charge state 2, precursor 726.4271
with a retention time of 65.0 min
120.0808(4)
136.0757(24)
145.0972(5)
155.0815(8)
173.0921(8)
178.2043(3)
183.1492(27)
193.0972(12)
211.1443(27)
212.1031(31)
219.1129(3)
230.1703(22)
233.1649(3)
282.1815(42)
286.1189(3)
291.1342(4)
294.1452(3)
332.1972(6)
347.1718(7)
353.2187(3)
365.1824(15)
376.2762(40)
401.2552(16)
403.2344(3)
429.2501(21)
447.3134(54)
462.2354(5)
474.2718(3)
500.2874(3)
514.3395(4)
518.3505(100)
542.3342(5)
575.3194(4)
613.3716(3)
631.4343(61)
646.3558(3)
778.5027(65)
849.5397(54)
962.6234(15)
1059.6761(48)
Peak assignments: y1 +K[+229.1629] = 376.2762; y2 +A = 447.3134; y3 +A = 518.3505; y4 +I = 631.4343; y5 +F = 778.5027; y6 +A = 849.5397; y7 +L = 962.6234; y8 +P = 1059.6761; b2 +AT = 173.0921; b2-H2O = 155.0815; b3-H2O = 212.1031; a2 = 145.0972; int PL-CO = 183.1492; int PL = 211.1443; int AF = 219.1129; int PLA = 282.1815; int LAF = 332.1972; int AFIA = 403.2344; int PLAF = 429.2501; int PLAFI = 542.3342; int PLAFIA = 613.3716; F immonium = 120.0808; Y immonium = 136.0757; whole tag = 230.1703
Candidate peptides:
1. ATGYPLAFIAAK[+229.1629]: 0.99
Mods: a TMT 6/10/11-plex tag on K12
Molecular formula: C67[13C]4H111N14[15N]O17
Theoretical neutral mass: 1450.8387 Da
Error: +0.7 ppm
Explained intensity: 88%
Backbone bonds with an ion: 9 of 11
Organism: Mus musculus
Residues whose order the peaks leave open: A1-T2, G3-Y4

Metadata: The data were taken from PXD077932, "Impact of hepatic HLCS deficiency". The material is from Mus musculus. Recorded for this sample: run type: fraction series; material: liver; genotype: Hlcs floxed; time: 24 h fasted; tmt mix: eGFP-injected control and iCre-injected Hlcs liver knockout; fraction: 9. Proteins were cut into peptides with trypsin. The peptide ions were fragmented by HCD; the mass spectrometer was Orbitrap Fusion Lumos.